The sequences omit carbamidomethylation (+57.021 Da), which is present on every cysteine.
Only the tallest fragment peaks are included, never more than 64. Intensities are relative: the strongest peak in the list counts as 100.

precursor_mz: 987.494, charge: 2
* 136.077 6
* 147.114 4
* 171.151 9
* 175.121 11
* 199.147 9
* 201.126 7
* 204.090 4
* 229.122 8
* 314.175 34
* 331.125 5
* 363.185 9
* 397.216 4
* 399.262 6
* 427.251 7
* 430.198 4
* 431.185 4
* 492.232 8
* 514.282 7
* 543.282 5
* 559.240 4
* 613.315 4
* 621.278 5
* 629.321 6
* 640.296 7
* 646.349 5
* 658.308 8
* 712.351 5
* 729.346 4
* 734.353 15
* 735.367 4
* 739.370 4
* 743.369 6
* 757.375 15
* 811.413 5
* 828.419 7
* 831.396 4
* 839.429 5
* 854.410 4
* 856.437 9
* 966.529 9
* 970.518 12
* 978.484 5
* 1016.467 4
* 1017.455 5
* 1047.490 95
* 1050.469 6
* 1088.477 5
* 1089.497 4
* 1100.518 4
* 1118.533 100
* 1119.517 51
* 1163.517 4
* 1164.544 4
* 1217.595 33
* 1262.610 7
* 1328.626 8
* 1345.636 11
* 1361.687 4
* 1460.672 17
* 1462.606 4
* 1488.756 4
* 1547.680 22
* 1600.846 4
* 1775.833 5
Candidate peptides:
* VVDLSDQVAPTDIEEGMR, 99%
Modifications: none
Calculated mass: 1972.9412 Da
Bond coverage: 13 of 17
Protein: 26S proteasome regulatory subunit 7 (PSMC2, P35998)
Residues: 122-139
Taxon: Homo sapiens
Observed mass: 1972.973 Da
Cleavage: one end was not made by the enzyme
Order not shown by the fragments: P10-D12, G16-M17
Fragment ions: 171.151 a2+; 175.121 y1+; 199.147 b2+; 201.126 int. LS; 229.122 int. DL; 314.175 b3+; 363.185 y3+; 399.262 a4+; 427.251 b4+; 430.198 int. SDQV; 431.185 int. DLSD; 492.232 y4+; 514.282 b5+; 621.278 y5+; 629.321 b6+; 734.353 y6+; 739.370 b7-H2O+; 757.375 b7+; 839.429 b8-NH3+; 856.437 b8+; 978.484 parent-H2O++; 1047.490 y9+; 1100.518 y10-H2O+; 1118.533 y10+; 1217.595 y11+; 1328.626 y12-NH3+; 1345.636 y12+; 1460.672 y13+; 1547.680 y14+; 1775.833 y16+

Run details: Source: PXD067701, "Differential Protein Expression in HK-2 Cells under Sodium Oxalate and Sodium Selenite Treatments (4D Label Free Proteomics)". This one is from Homo sapiens. The sample: strain: HK-2; material: cells. The protease here was trypsin. The mass spectrometer used was Q Exactive, with HCD as the fragmentation method.